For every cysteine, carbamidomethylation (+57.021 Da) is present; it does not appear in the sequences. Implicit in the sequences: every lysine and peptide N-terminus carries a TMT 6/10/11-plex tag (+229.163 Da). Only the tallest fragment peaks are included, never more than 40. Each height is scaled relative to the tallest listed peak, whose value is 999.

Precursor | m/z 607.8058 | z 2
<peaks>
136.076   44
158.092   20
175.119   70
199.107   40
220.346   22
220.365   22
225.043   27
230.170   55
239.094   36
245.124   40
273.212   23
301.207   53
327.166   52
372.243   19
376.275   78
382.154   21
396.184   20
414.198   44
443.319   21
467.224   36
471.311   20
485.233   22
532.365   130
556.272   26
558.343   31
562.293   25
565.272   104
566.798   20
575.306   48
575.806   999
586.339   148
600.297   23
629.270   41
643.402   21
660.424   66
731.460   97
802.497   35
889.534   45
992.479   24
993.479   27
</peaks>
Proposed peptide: AAVDM[Oxidation]GYSR, firm, 99%
Molecular formula: C48[13C]4H84N13[15N]O17S | Calculated mass: 1213.5964 Da | Precursor mass error: +0.5 ppm | Share of listed intensity explained: 63% | Bonds covered: 5 of 8 | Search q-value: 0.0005 | Observed mass: 1213.597 Da
Peak annotations: 175.119 (y1 +R), 629.270 (y5), 301.207 (b1 +A), 372.243 (b2 +A), 471.311 (b3 +V), 586.339 (b4 +D), 158.092 (y1-NH3), 245.124 (y2-NH3), 565.272 (y5-CH4SO), 273.212 (a1), 443.319 (a3), 558.343 (a4), 575.806 (precursor-CH4SO²⁺), 136.076 (imm. Y), 230.170 (whole tag)

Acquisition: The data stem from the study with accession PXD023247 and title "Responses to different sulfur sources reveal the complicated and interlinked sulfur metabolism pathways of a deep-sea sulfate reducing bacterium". Material from Oceanidesulfovibrio marinus was analysed. Recorded for this sample: run type: fraction series; strain: CS1; material: cells. Cleaved with trypsin. Spectra were recorded on Q Exactive Plus using HCD fragmentation.